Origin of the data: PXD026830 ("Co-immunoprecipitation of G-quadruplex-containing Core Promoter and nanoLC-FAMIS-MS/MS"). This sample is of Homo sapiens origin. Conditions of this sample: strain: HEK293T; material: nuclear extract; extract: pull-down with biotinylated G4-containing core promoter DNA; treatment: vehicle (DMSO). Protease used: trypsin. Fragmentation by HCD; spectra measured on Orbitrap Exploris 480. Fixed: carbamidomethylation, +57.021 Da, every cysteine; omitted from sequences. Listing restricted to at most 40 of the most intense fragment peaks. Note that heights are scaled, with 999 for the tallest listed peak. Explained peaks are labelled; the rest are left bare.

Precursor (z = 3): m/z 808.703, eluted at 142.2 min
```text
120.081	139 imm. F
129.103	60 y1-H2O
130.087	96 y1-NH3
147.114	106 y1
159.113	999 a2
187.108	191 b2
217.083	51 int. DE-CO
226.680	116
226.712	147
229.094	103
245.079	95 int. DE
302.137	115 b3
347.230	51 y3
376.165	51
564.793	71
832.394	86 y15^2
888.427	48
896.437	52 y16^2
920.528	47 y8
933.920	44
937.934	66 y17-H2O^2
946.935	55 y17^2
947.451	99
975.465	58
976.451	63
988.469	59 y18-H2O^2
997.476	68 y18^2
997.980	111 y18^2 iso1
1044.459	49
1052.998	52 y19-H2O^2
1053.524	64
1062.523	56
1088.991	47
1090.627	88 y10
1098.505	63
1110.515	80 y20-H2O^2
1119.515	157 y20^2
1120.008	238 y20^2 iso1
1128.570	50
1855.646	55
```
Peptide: SVDETTQAMAFDGIIFQGQSLK, carrying a calcium ion in place of two protons (+37.947 Da) at an undetermined site (low, 40%)